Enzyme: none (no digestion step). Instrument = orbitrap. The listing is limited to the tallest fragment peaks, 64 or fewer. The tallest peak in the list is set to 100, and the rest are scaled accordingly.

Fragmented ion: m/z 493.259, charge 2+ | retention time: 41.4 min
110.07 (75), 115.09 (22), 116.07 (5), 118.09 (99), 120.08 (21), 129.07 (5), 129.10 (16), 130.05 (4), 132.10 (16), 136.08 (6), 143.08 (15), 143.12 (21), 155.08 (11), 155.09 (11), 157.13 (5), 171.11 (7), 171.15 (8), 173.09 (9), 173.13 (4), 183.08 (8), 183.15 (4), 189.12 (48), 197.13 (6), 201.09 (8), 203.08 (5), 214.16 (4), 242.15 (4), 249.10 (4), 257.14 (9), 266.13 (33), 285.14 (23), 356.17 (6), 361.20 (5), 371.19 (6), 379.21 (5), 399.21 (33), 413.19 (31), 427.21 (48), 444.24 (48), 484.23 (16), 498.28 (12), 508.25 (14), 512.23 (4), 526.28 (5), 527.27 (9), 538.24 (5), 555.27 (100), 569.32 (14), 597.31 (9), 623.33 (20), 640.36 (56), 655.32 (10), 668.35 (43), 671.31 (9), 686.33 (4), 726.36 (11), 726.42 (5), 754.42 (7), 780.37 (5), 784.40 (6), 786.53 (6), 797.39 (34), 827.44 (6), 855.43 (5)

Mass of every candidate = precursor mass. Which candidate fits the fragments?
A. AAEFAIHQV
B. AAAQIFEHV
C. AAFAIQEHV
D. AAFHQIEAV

AAFHQIEAV, candidate D. The number of matched b and y ions is 2 for A, 2 for B, 2 for C and 7 for D.

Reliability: 0.99
Assigned peaks: 555.27 = b5; 118.09 = y1; 110.07 = immonium H; 640.36 = a6; 189.12 = y2; 427.21 = b4; 668.35 = b6; 797.39 = b7; 399.21 = a4; 266.13 = internal-HQ; 413.19 = internal-FHQ; 285.14 = internal-FH; 115.09 = a2; 120.08 = immonium F; 484.23 = internal-AFHQ; 143.08 = b2; 508.25 = internal-HQIE; 173.09 = internal-EA-28; 257.14 = internal-FH-28; 527.27 = a5; 183.08 = internal-EA-18; 201.09 = internal-EA; 171.11 = y2-18; 371.19 = internal-QIE; 356.17 = internal-AFH; 780.37 = b7-17; 526.28 = internal-FHQI; 538.24 = b5-17; 379.21 = internal-HQI; 242.15 = internal-QI; 214.16 = internal-QI-28